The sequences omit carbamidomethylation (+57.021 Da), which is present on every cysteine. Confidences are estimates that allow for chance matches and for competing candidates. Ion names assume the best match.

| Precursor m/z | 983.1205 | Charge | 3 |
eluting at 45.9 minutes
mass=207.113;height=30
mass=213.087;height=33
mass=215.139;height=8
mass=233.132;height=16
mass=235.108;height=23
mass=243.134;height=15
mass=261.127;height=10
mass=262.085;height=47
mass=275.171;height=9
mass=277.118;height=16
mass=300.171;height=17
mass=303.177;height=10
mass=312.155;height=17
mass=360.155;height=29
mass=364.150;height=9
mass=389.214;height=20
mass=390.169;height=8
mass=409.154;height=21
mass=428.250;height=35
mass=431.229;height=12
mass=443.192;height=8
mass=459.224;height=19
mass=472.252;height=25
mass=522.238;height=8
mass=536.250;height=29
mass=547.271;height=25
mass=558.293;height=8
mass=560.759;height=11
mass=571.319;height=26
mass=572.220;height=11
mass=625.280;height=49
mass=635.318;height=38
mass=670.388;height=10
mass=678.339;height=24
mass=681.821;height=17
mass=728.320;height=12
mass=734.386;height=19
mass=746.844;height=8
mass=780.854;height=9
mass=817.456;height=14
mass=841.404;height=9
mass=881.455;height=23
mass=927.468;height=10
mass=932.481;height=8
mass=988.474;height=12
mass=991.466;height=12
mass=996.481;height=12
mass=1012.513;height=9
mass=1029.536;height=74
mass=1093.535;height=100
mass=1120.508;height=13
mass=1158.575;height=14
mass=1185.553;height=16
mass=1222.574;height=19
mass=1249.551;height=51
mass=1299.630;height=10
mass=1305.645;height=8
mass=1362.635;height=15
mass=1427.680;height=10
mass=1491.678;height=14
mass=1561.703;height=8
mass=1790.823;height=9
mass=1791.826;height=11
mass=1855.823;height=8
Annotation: 1093.535 y10; 1029.536 y10-CH4SO; 1249.551 b10; 625.280 b10 2+; 262.085 b2; 635.318 y6; 213.087 int(PD); 207.113 int(SF-CO); 360.155 int(PDF); 536.250 y5; 571.319 y6-CH4SO; 472.252 y5-CH4SO; 547.271 y10 2+; 678.339 b5; 235.108 int(SF); 881.455 y8; 409.154 b3; 389.214 y4; 459.224 int(PDFV); 1222.574 y11; 734.386 y7; 681.821 b11 2+; 277.118 int(FE); 1185.553 b10-CH4SO; 1362.635 b11; 243.134 int(EL); 1158.575 y11-CH4SO; 817.456 y8-CH4SO; 1491.678 b12; 1120.508 b9; 996.481 y9; 991.466 b8; 560.759 b9 2+; 1791.826 b15-CH4SO isotope; 572.220 int(PTDEE); 1427.680 b12-CH4SO; 927.468 b8-CH4SO; 670.388 y7-CH4SO; 1790.823 b15-CH4SO; 275.171 y3; 364.150 int(ESF); 780.854 b13-H2O 2+; 932.481 y9-CH4SO; 522.238 b4; 215.139 int(EL-CO); 558.293 int(PDFVV); 1305.645 y12-CH4SO
Candidate: NM[Oxidation]FIRPTDEELESFEPDFVVM[Oxidation]NGAK, 0.99
Elemental formula: C129H195N31O44S2; Calculated mass: 2946.3416 Da; Intensity explained: 83%; Bonds covered: 18 of 24; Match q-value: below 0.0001; Neutral mass: 2946.340 Da; Stretches of unproven order: N1-M2, P6-D8, S13-F14, G23-K25

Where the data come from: Source organism: Aliivibrio salmonicida LFI1238. Conditions of this sample: strain: LFI1238; medium: minimal medium with 1% beta-chitin as sole carbon source; time: mid-exponential phase. Enzyme: trypsin. Fragment spectra were generated by HCD and measured on Q Exactive.